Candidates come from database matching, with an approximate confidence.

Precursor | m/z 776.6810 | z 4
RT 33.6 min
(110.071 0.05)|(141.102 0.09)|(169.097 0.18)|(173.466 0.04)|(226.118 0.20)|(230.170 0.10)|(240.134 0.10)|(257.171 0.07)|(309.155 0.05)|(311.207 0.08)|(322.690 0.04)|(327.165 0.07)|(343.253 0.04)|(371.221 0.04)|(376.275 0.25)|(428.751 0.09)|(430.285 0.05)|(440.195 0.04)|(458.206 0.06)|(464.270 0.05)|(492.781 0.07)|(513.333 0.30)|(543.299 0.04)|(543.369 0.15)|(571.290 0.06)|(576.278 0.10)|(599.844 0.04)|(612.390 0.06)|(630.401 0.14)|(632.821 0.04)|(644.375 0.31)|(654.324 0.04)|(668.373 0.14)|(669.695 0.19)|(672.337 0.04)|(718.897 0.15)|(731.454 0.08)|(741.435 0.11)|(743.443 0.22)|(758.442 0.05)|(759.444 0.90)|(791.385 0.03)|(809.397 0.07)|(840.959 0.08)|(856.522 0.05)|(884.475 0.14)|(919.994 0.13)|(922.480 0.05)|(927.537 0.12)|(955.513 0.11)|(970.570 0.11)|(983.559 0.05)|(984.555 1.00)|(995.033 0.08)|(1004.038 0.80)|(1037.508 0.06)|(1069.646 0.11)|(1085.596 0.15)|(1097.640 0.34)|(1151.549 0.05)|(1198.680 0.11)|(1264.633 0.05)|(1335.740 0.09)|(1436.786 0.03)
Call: (+229.16)-LSISEPAGIPAASMLTHLDNIVMHK(+229.16)
Reliability: secure
PTMs: a TMT 6/10/11-plex tag on the N-terminus and a TMT 6/10/11-plex tag on K25
Elemental formula: C132[13C]8H233N33[15N]2O39S2
Monoisotopic mass: 3102.6975 Da
Backbone bonds with an ion: 22 of 24
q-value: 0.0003
Source protein: Probable aspartate--tRNA ligase, cytoplasmic (CTHT_0014660, G0S1S7)
Observed mass: 3102.695 Da
Stretches of unproven order: P6-A7, M14-L15
Peak assignments: 110.071 imm(H) | 141.102 int. PA-CO | 169.097 int. PA | 226.118 int. PAG | 230.170 cleaved tag | 240.134 int. PAA | 257.171 y(2)++ | 322.690 y(3)++ | 327.165 int. PAAS | 343.253 b(1) | 376.275 y(1) | 430.285 b(2) | 458.206 int. PAASM | 513.333 y(2) | 543.299 y(7)++ | 543.369 b(3) | 571.290 int. PAASML | 599.844 y(8)++ | 612.390 b(4)-H2O | 630.401 b(4) | 644.375 y(3) | 668.373 y(9)++ | 669.695 y(16)+++ | 718.897 y(10)++ | 731.454 a(5) | 741.435 b(5)-H2O | 743.443 y(4) | 759.444 b(5) | 840.959 y(12)++ | 856.522 y(5) | 884.475 y(13)++ | 919.994 y(14)++ | 927.537 b(7) | 955.513 y(15)++ | 970.570 y(6) | 984.555 b(8) | 995.033 y(16)-H2O++ | 1004.038 y(16)++ | 1069.646 a(9) | 1085.596 y(7) | 1097.640 b(9) | 1198.680 y(8) | 1335.740 y(9) | 1436.786 y(10)

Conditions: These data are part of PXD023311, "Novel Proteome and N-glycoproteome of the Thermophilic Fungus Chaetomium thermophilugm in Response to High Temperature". The sample originates from Thermochaetoides thermophila. Sample details: strain: CGMCC 3.17990; material: mycelium; medium: CCM medium; time: 3 days growth; temperature: 30, 50 and 55 °C mixed in one TMT set; fraction: 1. Enzyme: trypsin. Recorded with HCD fragmentation (instrument: Q Exactive Plus).